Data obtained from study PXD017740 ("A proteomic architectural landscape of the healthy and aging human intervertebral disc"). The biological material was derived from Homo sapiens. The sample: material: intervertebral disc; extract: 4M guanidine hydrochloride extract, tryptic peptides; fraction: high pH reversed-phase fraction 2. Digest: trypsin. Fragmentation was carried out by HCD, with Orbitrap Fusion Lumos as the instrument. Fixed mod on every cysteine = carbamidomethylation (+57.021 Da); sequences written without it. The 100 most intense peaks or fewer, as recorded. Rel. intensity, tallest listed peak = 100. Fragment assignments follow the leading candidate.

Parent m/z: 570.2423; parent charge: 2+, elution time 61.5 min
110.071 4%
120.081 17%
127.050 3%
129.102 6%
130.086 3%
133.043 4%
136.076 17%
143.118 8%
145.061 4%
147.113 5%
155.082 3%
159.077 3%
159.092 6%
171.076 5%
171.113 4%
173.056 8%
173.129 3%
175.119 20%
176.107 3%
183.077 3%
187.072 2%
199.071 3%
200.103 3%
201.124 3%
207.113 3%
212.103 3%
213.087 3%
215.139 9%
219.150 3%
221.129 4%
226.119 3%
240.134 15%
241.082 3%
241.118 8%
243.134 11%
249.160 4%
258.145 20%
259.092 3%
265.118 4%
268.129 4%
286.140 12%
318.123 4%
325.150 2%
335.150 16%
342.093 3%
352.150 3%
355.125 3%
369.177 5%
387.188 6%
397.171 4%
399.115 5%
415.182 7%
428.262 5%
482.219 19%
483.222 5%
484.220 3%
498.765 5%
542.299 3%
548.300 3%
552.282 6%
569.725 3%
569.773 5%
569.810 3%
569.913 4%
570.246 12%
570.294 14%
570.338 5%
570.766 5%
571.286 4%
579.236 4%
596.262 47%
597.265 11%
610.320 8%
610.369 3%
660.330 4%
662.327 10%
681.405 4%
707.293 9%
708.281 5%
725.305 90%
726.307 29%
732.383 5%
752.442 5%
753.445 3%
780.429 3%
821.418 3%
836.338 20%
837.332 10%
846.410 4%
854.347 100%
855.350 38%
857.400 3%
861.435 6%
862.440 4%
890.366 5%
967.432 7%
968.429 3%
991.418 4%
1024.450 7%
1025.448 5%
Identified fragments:
| m/z | ion |
|---|---|
| 175.119 | y1 |
| 335.150 | y2 |
| 482.219 | y3 |
| 596.262 | y4 |
| 725.305 | y5 |
| 854.347 | y6 |
| 967.432 | y7 |
| 1024.450 | y8 |
| 173.056 | b2 |
| 286.140 | b3 |
| 415.182 | b4 |
| 318.123 | y2-NH3 |
| 579.236 | y4-NH3 |
| 707.293 | y5-H2O |
| 708.281 | y5-NH3 |
| 836.338 | y6-H2O |
| 268.129 | b3-H2O |
| 397.171 | b4-H2O |
| 145.061 | a2 |
| 258.145 | a3 |
| 387.188 | a4 |
| 570.246 | precursor 2+ |
| 143.118 | GL-CO internal |
| 171.113 | GL internal |
| 215.139 | LE-CO internal |
| 241.082 | EE-H2O internal |
| 243.134 | LE internal |
| 259.092 | EE internal |
| 120.081 | immonium F |
| 133.043 | immonium C(cam) |
| 483.222 | y3 isotope |
| 597.265 | y4 isotope |
| 726.307 | y5 isotope |
| 855.350 | y6 isotope |
| 968.429 | y7 isotope |
| 1025.448 | y8 isotope |
First choice: N(+0.98)GLEENFCR
Confidence in the match: firm, 99%
PTMs: deamidation on N1; Precursor mass error: -1.1 ppm; Bond coverage: 8 of 8; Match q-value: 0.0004; Precursor neutral mass: 1138.470 Da